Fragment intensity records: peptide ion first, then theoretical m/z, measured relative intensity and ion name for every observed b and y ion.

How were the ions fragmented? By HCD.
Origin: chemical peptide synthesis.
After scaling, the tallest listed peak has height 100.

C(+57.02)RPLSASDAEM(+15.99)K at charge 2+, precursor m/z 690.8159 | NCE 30
147.113/34 y1, 294.148/58 y2, 317.139/34 b2, 444.206/12 b8^2, 494.228/38 y4, 527.276/10 b4, 887.404/78 b8, 958.441/32 b9,
1064.493/25 y10, 1087.484/100 b10, 1234.519/10 b11

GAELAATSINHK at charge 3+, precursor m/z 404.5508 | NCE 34
129.066/91 b2, 147.113/19 y1, 258.108/32 b3, 284.172/47 y2, 299.669/7 y5^2, 350.193/41 y6^2, 371.193/3 b4, 385.711/27 y7^2,
398.215/56 y3, 421.230/22 y8^2, 442.230/3 b5, 477.772/7 y9^2, 511.299/31 y4, 598.331/100 y5, 699.378/78 y6, 770.416/55 y7,
841.453/49 y8

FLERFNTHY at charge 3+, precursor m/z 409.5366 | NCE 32
182.081/45 y1, 261.160/6 b2, 319.140/62 y2, 419.204/16 y6^2, 420.188/9 y3, 483.725/80 y7^2, 540.267/100 y8^2, 546.303/8 b4,
681.299/9 y5, 908.462/5 b7

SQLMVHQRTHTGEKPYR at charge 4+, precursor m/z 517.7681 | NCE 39
175.119/63 y1, 216.098/65 b2, 218.121/12 y3^2, 329.182/14 b3, 338.182/10 y2, 425.725/13 y7^2, 435.235/67 y3, 458.241/10 y11^3,
503.927/52 y12^3, 536.950/23 y13^3, 563.330/35 y4, 580.630/27 y14^3, 618.325/32 y15^3, 622.828/15 y10^2, 660.336/10 b11^2, 686.858/64 y11^2,
692.373/19 y5, 749.394/36 y6, 755.387/100 y12^2, 804.921/52 y13^2, 850.442/32 y7, 870.442/18 y14^2, 987.501/9 y8

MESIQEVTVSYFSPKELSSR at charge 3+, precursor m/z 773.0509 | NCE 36
175.119/39 y1, 261.090/69 b2, 348.122/33 b3, 408.732/18 y7^2, 462.267/14 y4, 607.314/12 y10^2, 650.830/17 y11^2, 750.888/14 y13^2,
816.457/73 y7, 903.489/62 y8, 1050.558/71 y9, 1213.621/42 y10, 1300.653/100 y11, 1399.722/34 y12, 1500.769/46 y13

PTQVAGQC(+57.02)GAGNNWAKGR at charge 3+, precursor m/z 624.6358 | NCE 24
175.119/6 y1, 199.108/20 b2, 327.166/23 b3, 426.235/21 b4, 431.272/5 y4, 487.252/6 y9^2, 497.272/8 b5, 595.778/12 y11^2,
617.352/4 y5, 659.807/8 y12^2, 682.352/6 b7, 688.318/58 y13^2, 723.836/100 y14^2, 731.395/5 y6, 773.371/76 y15^2, 837.400/67 y16^2,
845.438/5 y7, 887.924/32 y17^2, 902.459/6 y8

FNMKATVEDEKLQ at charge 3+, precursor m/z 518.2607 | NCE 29
147.076/100 y1, 260.160/19 y2, 262.119/18 b2, 388.255/10 y3, 517.298/16 y4, 580.812/6 y10^2, 632.325/32 y5, 646.332/21 y11^2,
693.339/23 b6, 703.353/20 y12^2, 703.853/9 b12^2, 761.368/29 y6, 1032.521/6 y9

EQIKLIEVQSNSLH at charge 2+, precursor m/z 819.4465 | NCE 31
156.077/100 y1, 258.108/70 b2, 269.161/14 y2, 356.193/9 y3, 371.193/21 b3, 470.236/7 y4, 499.287/5 b4, 557.268/26 y5,
612.372/30 b5, 634.354/18 y11^2, 685.326/16 y6, 690.896/14 y12^2, 725.456/16 b6, 784.395/21 y7, 854.498/8 b7, 913.437/40 y8,
953.567/7 b8, 1026.521/54 y9, 1139.605/42 y10, 1267.700/24 y11, 1380.785/8 y12, 1482.816/7 b13

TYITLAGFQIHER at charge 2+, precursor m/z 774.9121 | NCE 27
175.119/7 y1, 265.118/69 b2, 304.162/9 y2, 378.202/17 b3, 441.220/17 y3, 479.249/29 y8^2, 479.250/29 b4, 535.791/7 y9^2,
554.305/6 y4, 586.315/20 y10^2, 592.334/6 b5, 642.857/30 y11^2, 663.371/4 b6, 682.363/13 y5, 720.393/4 b7, 829.432/16 y6,
886.453/93 y7, 957.490/100 y8, 1070.574/40 y9, 1171.622/69 y10, 1284.706/24 y11

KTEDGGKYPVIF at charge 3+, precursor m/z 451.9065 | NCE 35
166.086/100 y1, 180.100/1 b3^2, 230.150/2 b2, 279.170/8 y2, 358.682/1 b7^2, 359.193/2 b3, 440.214/8 b8^2, 474.219/4 b4,
488.740/8 b9^2, 538.275/11 b10^2, 588.262/2 b6, 594.817/1 b11^2, 716.357/5 b7, 879.421/4 b8, 1075.542/1 b10